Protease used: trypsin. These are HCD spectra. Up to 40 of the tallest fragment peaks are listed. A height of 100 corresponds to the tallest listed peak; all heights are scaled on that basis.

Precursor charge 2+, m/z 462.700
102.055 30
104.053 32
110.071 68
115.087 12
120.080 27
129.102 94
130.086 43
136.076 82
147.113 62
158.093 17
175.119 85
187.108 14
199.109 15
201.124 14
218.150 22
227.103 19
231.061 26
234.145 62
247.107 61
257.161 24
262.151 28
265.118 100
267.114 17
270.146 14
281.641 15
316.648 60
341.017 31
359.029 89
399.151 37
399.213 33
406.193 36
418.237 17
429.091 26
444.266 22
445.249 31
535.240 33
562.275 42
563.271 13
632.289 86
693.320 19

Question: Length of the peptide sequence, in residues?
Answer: The peptide is 8 residues long.

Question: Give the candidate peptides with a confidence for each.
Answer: EYPEGDSK
How sure: firm

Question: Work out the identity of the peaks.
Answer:
147.11 y1
234.15 y2
406.19 y4
535.24 y5
632.29 y6
316.65 y6++
129.10 y1-H2O
130.09 y1-NH3
102.06 a1
265.12 a2
399.15 PEGD internal
136.08 imm Y

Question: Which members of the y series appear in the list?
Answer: y1, y2, y4, y5 and y6.

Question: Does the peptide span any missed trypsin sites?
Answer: There are none.

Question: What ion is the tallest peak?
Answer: The peak at m/z 265.118 is a2: the first 2 residues (EY), charge 1+, minus CO.